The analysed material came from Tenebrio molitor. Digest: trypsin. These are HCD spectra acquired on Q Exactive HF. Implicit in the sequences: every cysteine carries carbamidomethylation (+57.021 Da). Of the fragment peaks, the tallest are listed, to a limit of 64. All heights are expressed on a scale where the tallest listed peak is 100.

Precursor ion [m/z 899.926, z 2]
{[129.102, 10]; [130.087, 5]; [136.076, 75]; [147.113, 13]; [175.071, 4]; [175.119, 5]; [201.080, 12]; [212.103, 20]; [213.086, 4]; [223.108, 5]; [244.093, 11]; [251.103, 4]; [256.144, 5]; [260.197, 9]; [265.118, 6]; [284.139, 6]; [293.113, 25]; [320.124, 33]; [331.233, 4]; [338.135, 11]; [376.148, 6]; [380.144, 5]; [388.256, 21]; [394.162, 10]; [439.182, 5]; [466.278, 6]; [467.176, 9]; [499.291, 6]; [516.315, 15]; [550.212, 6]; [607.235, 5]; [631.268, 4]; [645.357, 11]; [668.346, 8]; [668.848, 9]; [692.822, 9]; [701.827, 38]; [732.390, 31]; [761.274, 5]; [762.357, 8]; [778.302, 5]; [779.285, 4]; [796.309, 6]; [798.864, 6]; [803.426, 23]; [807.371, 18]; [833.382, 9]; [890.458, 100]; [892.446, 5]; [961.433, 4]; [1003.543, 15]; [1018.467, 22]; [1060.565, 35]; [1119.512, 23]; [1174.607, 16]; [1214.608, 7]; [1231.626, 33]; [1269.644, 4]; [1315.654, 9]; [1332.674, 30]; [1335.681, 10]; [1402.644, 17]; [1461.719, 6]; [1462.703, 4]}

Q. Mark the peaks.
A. [(890.46, "y9"), (136.08, "Imm-Y"), (1060.57, "y11"), (320.12, "b3-H2O"), (1231.63, "y13"), (732.39, "y7"), (1332.67, "y14"), (293.11, "internal YE"), (803.43, "y8"), (388.26, "y4"), (1174.61, "y12"), (516.32, "y5"), (1003.54, "y10"), (147.11, "y1"), (645.36, "y6"), (338.14, "b3"), (129.10, "y1-H2O"), (394.16, "internal YET"), (467.18, "b4"), (260.20, "y2"), (1315.65, "y14-NH3"), (1214.61, "y13-NH3"), (265.12, "internal YE-CO"), (376.15, "internal YET-H2O"), (550.21, "b5-H2O"), (796.31, "b8"), (1461.72, "y15"), (499.29, "y5-NH3"), (380.14, "internal SYE"), (130.09, "y1-NH3"), (439.18, "a4"), (223.11, "internal SY-CO"), (607.24, "b6-H2O"), (778.30, "b8-H2O"), (779.29, "b8-NH3"), (251.10, "internal SY"), (331.23, "y3"), (175.07, "b2")]

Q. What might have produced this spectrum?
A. SSYETGNGISASEQGALK
Conf.: 99%
Probable co-eluting peptide: SVPNPWTGQANSGSQNR (2+, m/z 900.43): y1 175.12, y8 833.38, y10 1018.47, y11 1119.51, y13 1402.64